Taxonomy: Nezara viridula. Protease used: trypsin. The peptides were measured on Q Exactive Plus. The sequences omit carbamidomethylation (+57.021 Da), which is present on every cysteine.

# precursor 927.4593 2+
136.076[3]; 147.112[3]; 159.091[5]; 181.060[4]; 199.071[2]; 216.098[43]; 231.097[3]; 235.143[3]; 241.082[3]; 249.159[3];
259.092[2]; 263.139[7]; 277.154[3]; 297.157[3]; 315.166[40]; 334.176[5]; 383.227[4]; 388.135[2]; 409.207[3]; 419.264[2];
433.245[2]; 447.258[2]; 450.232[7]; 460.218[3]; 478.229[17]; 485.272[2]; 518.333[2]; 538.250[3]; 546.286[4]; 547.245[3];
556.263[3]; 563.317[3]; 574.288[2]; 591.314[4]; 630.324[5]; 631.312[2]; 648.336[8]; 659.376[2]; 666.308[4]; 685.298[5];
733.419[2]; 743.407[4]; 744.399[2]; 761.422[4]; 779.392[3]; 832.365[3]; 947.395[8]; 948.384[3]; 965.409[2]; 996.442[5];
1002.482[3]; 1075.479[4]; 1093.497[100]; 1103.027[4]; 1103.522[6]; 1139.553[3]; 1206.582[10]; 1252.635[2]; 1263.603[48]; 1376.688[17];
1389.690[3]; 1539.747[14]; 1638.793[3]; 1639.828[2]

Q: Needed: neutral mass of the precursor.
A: 1852.904 Da. Working: subtract the proton mass 1.00728 from the m/z, then multiply by 2.

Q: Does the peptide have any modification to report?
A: No, none.

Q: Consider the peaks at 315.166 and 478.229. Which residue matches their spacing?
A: They sit 163.063 apart, and that matches tyrosine (Y) (residue mass 163.063).

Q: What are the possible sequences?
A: SQVYIGLPGCLQEFDK
Certainty: 0.99
Also possible: none

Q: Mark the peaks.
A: 147.112 y1, 409.207 y3, 538.250 y4, 666.308 y5, 779.392 y6, 996.442 y8, 1093.497 y9, 1206.582 y10, 1263.603 y11, 1376.688 y12, 1539.747 y13, 216.098 b2, 315.166 b3, 478.229 b4, 591.314 b5, 648.336 b6, 761.422 b7, 1075.479 y9-H2O, 199.071 b2-NH3, 297.157 b3-H2O, 460.218 b4-H2O, 574.288 b5-NH3, 630.324 b6-H2O, 631.312 b6-NH3, 743.407 b7-H2O, 744.399 b7-NH3, 450.232 a4, 563.317 a5, 733.419 a7, 235.143 int VY-CO, 249.159 int YI-CO, 263.139 int VY, 277.154 int YI, 334.176 int YIG, 433.245 int VYIG, 447.258 int YIGL, 685.298 int PGCLQE, 136.076 Imm-Y
Likely also present: EEEWSDGENDVVHLSSSNFDELIK/3 at m/z 926.75, with 259.092 b2, 388.135 b3, 1139.553 y10, 1252.635 y11, 1389.690 y12